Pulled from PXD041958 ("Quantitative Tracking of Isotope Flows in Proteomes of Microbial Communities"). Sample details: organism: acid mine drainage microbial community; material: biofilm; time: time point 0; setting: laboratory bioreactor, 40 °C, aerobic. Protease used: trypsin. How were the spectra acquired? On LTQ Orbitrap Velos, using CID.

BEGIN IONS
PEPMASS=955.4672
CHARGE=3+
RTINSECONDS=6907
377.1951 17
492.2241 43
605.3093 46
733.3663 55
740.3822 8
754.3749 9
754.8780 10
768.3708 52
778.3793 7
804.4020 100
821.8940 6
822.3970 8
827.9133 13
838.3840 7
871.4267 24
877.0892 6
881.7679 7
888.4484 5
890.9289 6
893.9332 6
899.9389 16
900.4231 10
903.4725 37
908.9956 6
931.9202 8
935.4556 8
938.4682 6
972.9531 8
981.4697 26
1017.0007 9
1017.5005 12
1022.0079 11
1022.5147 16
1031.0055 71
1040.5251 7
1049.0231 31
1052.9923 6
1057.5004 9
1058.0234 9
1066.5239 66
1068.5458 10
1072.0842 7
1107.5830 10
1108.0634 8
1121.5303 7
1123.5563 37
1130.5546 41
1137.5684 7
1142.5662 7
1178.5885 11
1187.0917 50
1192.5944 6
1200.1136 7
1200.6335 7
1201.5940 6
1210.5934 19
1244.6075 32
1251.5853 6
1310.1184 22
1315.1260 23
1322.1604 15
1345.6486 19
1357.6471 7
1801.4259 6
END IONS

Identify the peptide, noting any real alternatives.
1) THLMDAVPLTLGQ[Deamidated]EFSGYVAQLDMAR (90%)

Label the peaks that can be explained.
377.1951 = y3, 492.2241 = y4, 605.3093 = y5, 733.3663 = y6, 804.4020 = y7, 903.4725 = y8, 1066.5239 = y9, 1123.5563 = y10, 1210.5934 = y11, 1357.6471 = y12, 1049.0231 = y19++, 768.3708 = b7, 754.3749 = b14++, 827.9133 = b15++, 871.4267 = b16++, 899.9389 = b17++, 981.4697 = b18++, 1031.0055 = b19++, 1130.5546 = b21++, 1187.0917 = b22++, 1244.6075 = b23++, 1310.1184 = b24++, 1345.6486 = b25++, 890.9289 = b17-H2O++, 972.9531 = b18-NH3++, 1022.0079 = b19-H2O++, 1178.5885 = b22-NH3++, 754.8780 = b14++ 13C, 1022.5147 = b19-H2O++ 13C

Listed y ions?
y3, y4, y5, y6, y7, y8, y9, y10, y11, y12 and y19.

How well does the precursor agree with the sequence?
m/z (calc) = 955.4701; error = -3.0 ppm.

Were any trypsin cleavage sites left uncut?
Missed cleavages: none.